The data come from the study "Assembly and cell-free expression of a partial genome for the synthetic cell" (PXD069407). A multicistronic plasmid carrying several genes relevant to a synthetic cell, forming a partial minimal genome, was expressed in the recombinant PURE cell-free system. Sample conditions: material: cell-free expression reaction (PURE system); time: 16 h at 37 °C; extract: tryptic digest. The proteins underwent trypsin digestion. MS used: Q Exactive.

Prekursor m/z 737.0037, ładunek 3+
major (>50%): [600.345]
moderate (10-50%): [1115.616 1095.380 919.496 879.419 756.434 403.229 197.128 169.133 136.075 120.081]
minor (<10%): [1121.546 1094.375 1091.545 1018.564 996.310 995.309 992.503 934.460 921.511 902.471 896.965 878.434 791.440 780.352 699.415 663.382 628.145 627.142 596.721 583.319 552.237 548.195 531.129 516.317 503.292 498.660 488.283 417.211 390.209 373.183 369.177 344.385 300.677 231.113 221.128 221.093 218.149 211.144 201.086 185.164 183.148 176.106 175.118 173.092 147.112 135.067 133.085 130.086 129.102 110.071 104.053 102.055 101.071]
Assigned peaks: 175.12 = y1 +R | 390.21 = y3 +NT | 503.29 = y4 +I | 600.35 = y5 +P | 300.68 = y5++ | 699.42 = y6 +V | 756.43 = y7 +G | 919.50 = y8 +Y | 1018.56 = y9 +V | 1115.62 = y10 +P | 627.14 = b5 | 995.31 = b9 | 1094.38 = b10 +V | 373.18 = y3-NH3 | 583.32 = y5-NH3 | 902.47 = y8-NH3 | 169.13 = int VP-CO | 183.15 = int PI-CO | 197.13 = int VP | 211.14 = int PI | 221.09 = int YG | 369.18 = int PGVD | 417.21 = int PVYG | 101.07 = Imm-Q | 104.05 = Imm-M | 136.08 = Imm-Y
ID: MAQENPGVDVPVYGVPINTR plus an iron(III) ion in place of three protons (+52.911 Da), site not determined
ID confidence: 90%
Measured neutral mass: 2207.989 Da